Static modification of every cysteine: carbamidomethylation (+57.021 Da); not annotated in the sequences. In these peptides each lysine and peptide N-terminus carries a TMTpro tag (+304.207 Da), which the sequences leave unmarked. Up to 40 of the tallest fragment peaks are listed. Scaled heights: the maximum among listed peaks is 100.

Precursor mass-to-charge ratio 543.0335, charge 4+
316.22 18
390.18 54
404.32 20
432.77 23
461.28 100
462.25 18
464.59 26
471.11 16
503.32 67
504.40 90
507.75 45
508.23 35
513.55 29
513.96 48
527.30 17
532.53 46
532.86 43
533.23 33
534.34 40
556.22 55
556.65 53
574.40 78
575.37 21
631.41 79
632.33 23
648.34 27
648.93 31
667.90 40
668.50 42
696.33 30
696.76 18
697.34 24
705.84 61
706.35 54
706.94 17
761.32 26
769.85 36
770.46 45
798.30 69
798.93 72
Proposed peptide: VGIGQDGHEHGFQLSQR 50%; alternatively VGIGQDGHEHGFQISQR 50%
The sequence fits with Ile and with Leu.
Annotated peaks (best match): y3 (390.18); y4 (503.32); y11++ (648.34); y11+++ (432.77); y12++ (705.84); y12+++ (471.11); y14++ (798.30); y14+++ (532.86); b1 (404.32); b2 (461.28); b3 (574.40); b10++ (667.90); b11++ (696.33); y5++ or b4++ (316.22); b4 or y5 (631.41); y13++ or b12++ (769.85); b2 isotope (462.25); b3 isotope (575.37)

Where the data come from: Species: Streptomyces formicae. Sample conditions: material: whole-cell biomass; medium: SFM agar; time: 5 days growth. Protein digestion was performed with trypsin. Spectra from Orbitrap Eclipse, fragmentation method CID. Fragment m/z values are accurate only to about 0.5.